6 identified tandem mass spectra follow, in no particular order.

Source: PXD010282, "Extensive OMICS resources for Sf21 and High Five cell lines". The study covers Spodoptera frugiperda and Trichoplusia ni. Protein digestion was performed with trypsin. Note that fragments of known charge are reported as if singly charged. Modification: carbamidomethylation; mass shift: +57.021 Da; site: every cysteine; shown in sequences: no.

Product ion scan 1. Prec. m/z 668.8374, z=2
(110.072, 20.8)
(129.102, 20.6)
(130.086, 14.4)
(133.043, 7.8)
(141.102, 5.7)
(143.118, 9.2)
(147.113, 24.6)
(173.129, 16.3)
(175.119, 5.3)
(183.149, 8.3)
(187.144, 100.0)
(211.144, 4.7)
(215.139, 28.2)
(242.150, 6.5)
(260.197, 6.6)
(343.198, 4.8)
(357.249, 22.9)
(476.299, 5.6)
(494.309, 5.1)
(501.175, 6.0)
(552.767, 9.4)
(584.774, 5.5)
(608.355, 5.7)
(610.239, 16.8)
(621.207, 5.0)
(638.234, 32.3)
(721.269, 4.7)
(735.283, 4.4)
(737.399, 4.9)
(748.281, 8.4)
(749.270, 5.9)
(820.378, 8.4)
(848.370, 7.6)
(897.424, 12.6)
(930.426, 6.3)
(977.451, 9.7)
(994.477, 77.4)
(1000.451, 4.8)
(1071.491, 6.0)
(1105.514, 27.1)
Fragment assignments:
| m/z | ion |
|---|---|
| 147.11 | y1 |
| 260.20 | y2 |
| 357.25 | y3 |
| 494.31 | y4 |
| 608.36 | y5 |
| 737.40 | y6 |
| 897.42 | y7 |
| 994.48 | y8 |
| 215.14 | b2 |
| 343.20 | b3 |
| 129.10 | y1-H2O |
| 130.09 | y1-NH3 |
| 476.30 | y4-H2O |
| 977.45 | y8-NH3 |
| 1105.51 | y9-NH3 |
| 552.77 | y9-H2O 2+ |
| 187.14 | a2 |
| 183.15 | int(PI-CO) |
| 211.14 | int(PI) |
| 242.15 | int(LQ) |
| 501.18 | int(PCEN) |
| 638.23 | int(PCENH) |
| 735.28 | int(PCENHP) |
| 110.07 | Imm-H |
| 133.04 | Imm-C(cam) |
Plausible peptides:
* TLQPCENHPIK: confident
Modified residues: only the fixed ones
Monoisotopic mass: 1335.6605 Da
Precursor error: -0.2 ppm
Cleavages seen: 9 of 10
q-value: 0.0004
Residues whose order the peaks leave open: T1-L2

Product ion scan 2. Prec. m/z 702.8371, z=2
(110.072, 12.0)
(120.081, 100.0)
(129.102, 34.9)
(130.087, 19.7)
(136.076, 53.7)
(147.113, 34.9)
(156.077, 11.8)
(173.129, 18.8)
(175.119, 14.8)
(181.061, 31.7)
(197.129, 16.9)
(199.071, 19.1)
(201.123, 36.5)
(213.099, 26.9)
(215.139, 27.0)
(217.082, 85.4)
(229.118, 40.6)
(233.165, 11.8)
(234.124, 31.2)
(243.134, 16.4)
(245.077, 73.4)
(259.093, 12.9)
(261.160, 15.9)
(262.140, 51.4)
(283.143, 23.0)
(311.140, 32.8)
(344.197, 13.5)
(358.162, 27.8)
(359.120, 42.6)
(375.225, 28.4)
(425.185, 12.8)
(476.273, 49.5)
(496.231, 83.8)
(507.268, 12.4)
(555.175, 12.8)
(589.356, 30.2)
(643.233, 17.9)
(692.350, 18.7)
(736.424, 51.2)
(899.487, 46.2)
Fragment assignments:
| m/z | ion |
|---|---|
| 147.11 | y1 |
| 262.14 | y2 |
| 375.23 | y3 |
| 476.27 | y4 |
| 589.36 | y5 |
| 736.42 | y6 |
| 899.49 | y7 |
| 245.08 | b2 |
| 359.12 | b3 |
| 129.10 | y1-H2O |
| 130.09 | y1-NH3 |
| 217.08 | a2 |
| 197.13 | int(LT-H2O) |
| 201.12 | int(LD-CO) |
| 215.14 | int(LT) |
| 229.12 | int(LD) |
| 233.17 | int(FL-CO) |
| 261.16 | int(FL) |
| 283.14 | int(FY-CO) |
| 311.14 | int(FY) |
| 425.19 | int(NFY) |
| 120.08 | Imm-F |
| 136.08 | Imm-Y |
Plausible peptides:
* DENFYFLTLDK: confident
Modified residues: none
Monoisotopic mass: 1403.6609 Da
Precursor error: -0.9 ppm
Cleavages seen: 9 of 10
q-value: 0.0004
Residues whose order the peaks leave open: D1-E2

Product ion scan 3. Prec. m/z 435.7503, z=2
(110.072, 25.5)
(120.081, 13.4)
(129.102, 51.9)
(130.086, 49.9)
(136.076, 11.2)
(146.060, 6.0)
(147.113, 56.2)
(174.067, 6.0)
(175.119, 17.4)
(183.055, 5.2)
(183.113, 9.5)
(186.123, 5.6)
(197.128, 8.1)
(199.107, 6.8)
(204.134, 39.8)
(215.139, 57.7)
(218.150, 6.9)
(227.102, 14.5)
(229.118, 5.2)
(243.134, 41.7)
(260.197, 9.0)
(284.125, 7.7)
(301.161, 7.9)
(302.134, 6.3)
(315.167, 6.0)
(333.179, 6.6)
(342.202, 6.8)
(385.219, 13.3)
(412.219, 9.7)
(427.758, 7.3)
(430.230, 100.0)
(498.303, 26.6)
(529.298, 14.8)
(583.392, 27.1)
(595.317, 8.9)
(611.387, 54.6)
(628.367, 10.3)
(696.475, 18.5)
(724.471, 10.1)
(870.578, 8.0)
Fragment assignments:
| m/z | ion |
|---|---|
| 147.11 | y1 |
| 204.13 | y2 |
| 333.18 | y3 |
| 430.23 | y4 |
| 529.30 | y5 |
| 628.37 | y6 |
| 243.13 | b2 |
| 342.20 | b3 |
| 129.10 | y1-H2O |
| 130.09 | y1-NH3 |
| 186.12 | y2-H2O |
| 315.17 | y3-H2O |
| 412.22 | y4-H2O |
| 215.14 | a2 |
| 197.13 | int(VP) |
| 199.11 | int(PE-CO) |
| 227.10 | int(PE) |
| 229.12 | int(EV) |
| 284.13 | int(PEG) |
Plausible peptides:
* LEVVPEGK: confident
Modified residues: none
Monoisotopic mass: 869.4858 Da
Precursor error: +0.2 ppm
Cleavages seen: 6 of 7
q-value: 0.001
Residues whose order the peaks leave open: L1-E2

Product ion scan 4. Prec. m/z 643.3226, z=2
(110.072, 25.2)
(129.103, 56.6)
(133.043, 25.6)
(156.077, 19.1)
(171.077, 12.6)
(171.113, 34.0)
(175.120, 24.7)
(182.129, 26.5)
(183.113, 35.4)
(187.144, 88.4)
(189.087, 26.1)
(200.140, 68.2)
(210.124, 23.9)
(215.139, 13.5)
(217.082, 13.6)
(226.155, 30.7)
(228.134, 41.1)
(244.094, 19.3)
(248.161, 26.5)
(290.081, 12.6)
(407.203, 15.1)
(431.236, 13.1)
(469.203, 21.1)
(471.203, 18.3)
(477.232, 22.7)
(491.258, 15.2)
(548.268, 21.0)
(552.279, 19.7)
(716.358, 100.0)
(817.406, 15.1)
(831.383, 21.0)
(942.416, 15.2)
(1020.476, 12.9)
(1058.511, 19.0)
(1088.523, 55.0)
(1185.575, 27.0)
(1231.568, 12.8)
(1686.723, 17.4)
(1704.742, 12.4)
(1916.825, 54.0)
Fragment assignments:
| m/z | ion |
|---|---|
| 248.16 | y2 |
| 477.23 | y5 |
| 548.27 | y6 |
| 716.36 | y8 |
| 831.38 | y9 |
| 1058.51 | y11 |
| 228.13 | b2 |
| 129.10 | y1-H2O |
| 942.42 | y10-NH3 |
| 210.12 | b2-H2O |
| 552.28 | b5-H2O |
| 1020.48 | b11-H2O |
| 200.14 | a2 |
| 469.20 | int(PAAGGD) |
Plausible peptides:
* QVVQDPAAGGDTK: confident
Modified residues: none
Monoisotopic mass: 1284.6310 Da
Precursor error: -0.3 ppm
Cleavages seen: 6 of 12
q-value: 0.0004
Residues whose order the peaks leave open: Q1-V2, V3-Q4, P6-A7, G9-D11, T12-K13

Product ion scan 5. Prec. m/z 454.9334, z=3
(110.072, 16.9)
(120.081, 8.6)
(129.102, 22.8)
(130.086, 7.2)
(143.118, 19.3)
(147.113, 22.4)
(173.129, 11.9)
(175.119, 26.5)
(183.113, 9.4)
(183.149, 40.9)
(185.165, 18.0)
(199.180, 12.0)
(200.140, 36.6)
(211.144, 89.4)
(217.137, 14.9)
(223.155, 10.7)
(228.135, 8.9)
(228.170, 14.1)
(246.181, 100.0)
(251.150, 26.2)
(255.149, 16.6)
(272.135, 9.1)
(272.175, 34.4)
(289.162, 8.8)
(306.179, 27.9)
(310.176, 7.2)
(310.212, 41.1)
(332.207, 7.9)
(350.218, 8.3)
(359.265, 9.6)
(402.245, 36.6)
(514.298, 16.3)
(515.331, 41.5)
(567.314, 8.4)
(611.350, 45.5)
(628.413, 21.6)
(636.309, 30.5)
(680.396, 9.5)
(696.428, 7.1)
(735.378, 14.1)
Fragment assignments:
| m/z | ion |
|---|---|
| 175.12 | y1 |
| 289.16 | y2 |
| 402.25 | y3 |
| 515.33 | y4 |
| 628.41 | y5 |
| 251.15 | b2 |
| 350.22 | b3 |
| 636.31 | b6 |
| 735.38 | b7 |
| 272.14 | y2-NH3 |
| 332.21 | b3-H2O |
| 223.16 | a2 |
| 110.07 | Imm-H |
Plausible peptides:
* HLVNGDVLILNR: confident
Modified residues: none
Monoisotopic mass: 1361.7779 Da
Precursor error: +0.3 ppm
Cleavages seen: 8 of 11
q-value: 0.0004
Residues whose order the peaks leave open: H1-L2, N4-D6

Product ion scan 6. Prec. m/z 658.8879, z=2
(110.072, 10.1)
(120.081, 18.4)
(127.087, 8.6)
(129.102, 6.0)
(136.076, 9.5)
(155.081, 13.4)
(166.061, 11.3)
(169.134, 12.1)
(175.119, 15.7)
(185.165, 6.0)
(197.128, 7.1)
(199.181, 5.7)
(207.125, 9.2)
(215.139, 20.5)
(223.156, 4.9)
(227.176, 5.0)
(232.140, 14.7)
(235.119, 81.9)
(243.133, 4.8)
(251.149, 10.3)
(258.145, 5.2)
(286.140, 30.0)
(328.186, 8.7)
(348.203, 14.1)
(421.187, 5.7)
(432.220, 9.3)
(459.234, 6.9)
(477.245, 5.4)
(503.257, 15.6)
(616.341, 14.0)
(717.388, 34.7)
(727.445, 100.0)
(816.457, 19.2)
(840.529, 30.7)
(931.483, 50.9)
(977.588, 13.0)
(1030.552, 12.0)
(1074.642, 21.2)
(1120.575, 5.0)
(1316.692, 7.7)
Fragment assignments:
| m/z | ion |
|---|---|
| 175.12 | y1 |
| 727.45 | y7 |
| 840.53 | y8 |
| 977.59 | y9 |
| 1074.64 | y10 |
| 243.13 | b2 |
| 477.25 | b4 |
| 459.23 | b4-H2O |
| 215.14 | a2 |
| 348.20 | int(IPH) |
| 110.07 | Imm-H |
Plausible peptides:
* EIPHLPALTGLR: fairly confident
Modified residues: none
Monoisotopic mass: 1315.7612 Da
Precursor error: +0.0 ppm
Cleavages seen: 5 of 11
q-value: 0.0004
Residues whose order the peaks leave open: E1-I2, P6-L11